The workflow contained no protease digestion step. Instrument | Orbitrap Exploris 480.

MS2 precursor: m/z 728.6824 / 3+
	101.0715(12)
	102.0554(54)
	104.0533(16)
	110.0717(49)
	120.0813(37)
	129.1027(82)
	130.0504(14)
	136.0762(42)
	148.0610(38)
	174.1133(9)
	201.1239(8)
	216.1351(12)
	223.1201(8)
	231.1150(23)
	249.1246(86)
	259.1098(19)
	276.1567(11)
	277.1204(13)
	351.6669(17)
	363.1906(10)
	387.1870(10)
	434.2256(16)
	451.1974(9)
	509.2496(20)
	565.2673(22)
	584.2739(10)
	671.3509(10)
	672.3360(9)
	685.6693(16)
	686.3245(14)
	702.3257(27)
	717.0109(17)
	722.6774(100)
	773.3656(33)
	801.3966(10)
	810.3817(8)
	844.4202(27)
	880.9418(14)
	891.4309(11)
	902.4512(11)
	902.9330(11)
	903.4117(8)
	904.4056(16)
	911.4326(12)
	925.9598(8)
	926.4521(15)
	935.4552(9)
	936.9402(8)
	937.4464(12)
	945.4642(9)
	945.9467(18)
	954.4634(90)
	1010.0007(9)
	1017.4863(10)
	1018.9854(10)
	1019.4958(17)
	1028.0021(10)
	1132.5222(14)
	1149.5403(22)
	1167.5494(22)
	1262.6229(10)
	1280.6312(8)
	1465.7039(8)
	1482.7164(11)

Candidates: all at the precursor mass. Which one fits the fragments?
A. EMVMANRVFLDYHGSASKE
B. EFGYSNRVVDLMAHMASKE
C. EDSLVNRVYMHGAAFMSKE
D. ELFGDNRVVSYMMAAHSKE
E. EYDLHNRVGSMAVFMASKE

B (EFGYSNRVVDLMAHMASKE). The number of matched b and y ions is 7 for A, 25 for B, 6 for C, 10 for D and 9 for E.

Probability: 0.99
Labelled peaks:
parent-H2O+++ 722.6774
y17++ 954.4634
a2+ 249.1246
a1+ 102.0554
imm H 110.0717
imm Y 136.0762
y1+ 148.0610
imm F 120.0813
y7+ 773.3656
y15++ 844.4202
y6+ 702.3257
b10-H2O+ 1149.5403
y5+ 565.2673
b10+ 1167.5494
y9++ 509.2496
b2-H2O+ 259.1098
b17-H2O++ 945.9467
y6++ 351.6669
y18-NH3++ 1019.4958
imm M 104.0533
y8+ 904.4056
y18+++ 685.6693
y4+ 434.2256
y1-H2O+ 130.0504
y10+ 1132.5222
b2+ 277.1204
int. SK 216.1351
b16++ 911.4326
y2+ 276.1567
b13+ 1482.7164
b11-H2O+ 1262.6229
y3+ 363.1906
y18++ 1028.0021
b18++ 1018.9854
y9+ 1017.4863
b10++ 584.2739
y7++ 387.1870
b8-H2O+ 935.4552
y17-H2O++ 945.4642
b18-H2O++ 1010.0007
y16++ 925.9598
b14++ 810.3817
b13-NH3+ 1465.7039
b11+ 1280.6312